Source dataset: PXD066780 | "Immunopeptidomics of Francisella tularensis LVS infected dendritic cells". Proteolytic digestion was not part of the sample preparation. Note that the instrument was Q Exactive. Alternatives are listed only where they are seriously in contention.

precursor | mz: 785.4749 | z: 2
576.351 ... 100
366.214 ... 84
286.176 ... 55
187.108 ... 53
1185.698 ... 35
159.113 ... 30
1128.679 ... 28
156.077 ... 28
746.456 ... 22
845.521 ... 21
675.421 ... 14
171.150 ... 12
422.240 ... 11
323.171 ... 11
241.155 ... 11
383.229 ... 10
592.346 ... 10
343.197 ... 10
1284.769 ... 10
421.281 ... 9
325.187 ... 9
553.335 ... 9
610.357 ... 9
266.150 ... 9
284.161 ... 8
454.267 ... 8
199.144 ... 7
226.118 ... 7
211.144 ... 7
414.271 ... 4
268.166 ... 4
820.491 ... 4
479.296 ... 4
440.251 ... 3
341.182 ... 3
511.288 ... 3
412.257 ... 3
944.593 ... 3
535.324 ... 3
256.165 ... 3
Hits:
  SVVVGPSVVAVPLPLH: 99%
Modifications: none; Monoisotopic mass: 1568.9290 Da; Mass error: +4.0 ppm; Matched intensity: 85%; Bond coverage: 12 of 15
Peak labels:
y5: 576.351
y3: 366.214
b3: 286.176
b2: 187.108
y12: 1185.698
a2: 159.113
y11: 1128.679
y1: 156.077
y7: 746.456
y8: 845.521
y6: 675.421
int VV-CO: 171.150
int PSVV: 383.229
y13: 1284.769
int PLPL: 421.281
int PSVVAV: 553.335
int PSV-H2O: 266.150
int PSV: 284.161
int PSVVA: 454.267
int VV: 199.144
int PL: 211.144
b3-H2O: 268.166
y4: 479.296
int VGPS: 341.182
y9: 944.593
int VVG: 256.165